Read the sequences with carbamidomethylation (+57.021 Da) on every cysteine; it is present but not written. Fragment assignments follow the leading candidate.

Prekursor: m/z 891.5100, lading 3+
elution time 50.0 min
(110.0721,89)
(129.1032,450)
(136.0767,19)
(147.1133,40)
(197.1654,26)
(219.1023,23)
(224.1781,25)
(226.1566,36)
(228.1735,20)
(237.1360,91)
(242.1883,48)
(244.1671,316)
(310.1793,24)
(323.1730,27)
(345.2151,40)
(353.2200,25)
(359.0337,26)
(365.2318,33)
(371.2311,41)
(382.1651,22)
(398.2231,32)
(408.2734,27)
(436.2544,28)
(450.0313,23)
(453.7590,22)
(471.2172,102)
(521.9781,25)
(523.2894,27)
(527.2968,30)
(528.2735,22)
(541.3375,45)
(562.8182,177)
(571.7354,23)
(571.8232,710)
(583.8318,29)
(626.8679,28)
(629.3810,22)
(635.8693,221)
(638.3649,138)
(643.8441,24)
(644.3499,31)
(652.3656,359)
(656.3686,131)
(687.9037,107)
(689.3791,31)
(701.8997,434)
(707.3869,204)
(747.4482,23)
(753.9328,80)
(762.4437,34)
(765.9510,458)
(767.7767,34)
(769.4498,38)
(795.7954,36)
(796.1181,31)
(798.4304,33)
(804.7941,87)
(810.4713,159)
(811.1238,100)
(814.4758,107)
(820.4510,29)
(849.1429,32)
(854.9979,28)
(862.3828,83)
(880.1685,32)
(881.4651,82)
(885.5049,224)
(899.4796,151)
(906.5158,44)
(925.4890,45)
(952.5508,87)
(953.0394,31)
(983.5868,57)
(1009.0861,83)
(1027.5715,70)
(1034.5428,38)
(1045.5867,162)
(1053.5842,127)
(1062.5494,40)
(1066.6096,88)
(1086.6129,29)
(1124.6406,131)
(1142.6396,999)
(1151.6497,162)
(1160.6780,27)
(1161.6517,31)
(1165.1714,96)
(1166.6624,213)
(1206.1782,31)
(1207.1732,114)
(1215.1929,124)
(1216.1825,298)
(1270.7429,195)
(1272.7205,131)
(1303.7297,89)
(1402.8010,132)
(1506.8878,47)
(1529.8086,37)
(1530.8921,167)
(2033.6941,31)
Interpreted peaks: 147.1133 (y(1) +K); 244.1671 (y(2) +P); 345.2151 (y(3) +T); 707.3869 (y(7)); 1045.5867 (y(10) +PQL); 523.2894 (y(10)^2+); 1142.6396 (y(11) +P); 571.8232 (y(11)^2+); 1270.7429 (y(12) +K); 635.8693 (y(12)^2+); 1506.8878 (y(14) +HV); 753.9328 (y(14)^2+); 810.4713 (y(15)^2+ +I); 952.5508 (y(17)^2+ +HF); 1009.0861 (y(18)^2+ +I); 1066.6096 (y(19)^2+ +D); 1151.6497 (y(21)^2+ +GL); 1216.1825 (y(22)^2+ +E); 811.1238 (y(22)^3+); 1272.7205 (y(23)^2+ +I); 242.1883 (b(2) +KI); 371.2311 (b(3) +E); 541.3375 (b(5) +GL); 656.3686 (b(6) +D); 769.4498 (b(7) +I); 906.5158 (b(8) +H); 453.7590 (b(8)^2+); 1053.5842 (b(9) +F); 527.2968 (b(9)^2+); 1166.6624 (b(10) +I); 583.8318 (b(10)^2+); 1303.7297 (b(11) +H); 652.3656 (b(11)^2+); 1402.8010 (b(12) +V); 701.8997 (b(12)^2+); 1530.8921 (b(13) +K); 765.9510 (b(13)^2+); 814.4758 (b(14)^2+ +P); 983.5868 (b(17)^2+ +PQL); 1215.1929 (b(22)^2+); 129.1032 (y(1)-H2O); 226.1566 (y(2)-H2O); 689.3791 (y(7)-H2O); 1027.5715 (y(10)-H2O); 1124.6406 (y(11)-H2O); 562.8182 (y(11)-H2O^2+); 626.8679 (y(12)-H2O^2+); 1207.1732 (y(22)-H2O^2+); 224.1781 (b(2)-H2O); 353.2200 (b(3)-H2O); 638.3649 (b(6)-H2O); 643.8441 (b(11)-NH3^2+); 1206.1782 (b(22)-H2O^2+); 885.5049 (precursor-H2O^3+); 228.1735 (internal-VK); 237.1360 (internal-HV); 323.1730 (internal-PPQ); 365.2318 (internal-HVK); 398.2231 (internal-IHF); 110.0721 (H immonium); 644.3499 (b(11)-NH3^2+ isotope)
Best match: KIEGLDIHFIHVKPPQLPAGHTPK (prob. 99%)
Modifications: none
Chemical formula: C125H198N34O31
Monoisotopic mass: 2671.4962 Da
Error: +4.5 ppm
Bonds covered: 17 of 23

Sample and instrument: The biological material was derived from Homo sapiens. How were the ions fragmented? By HCD.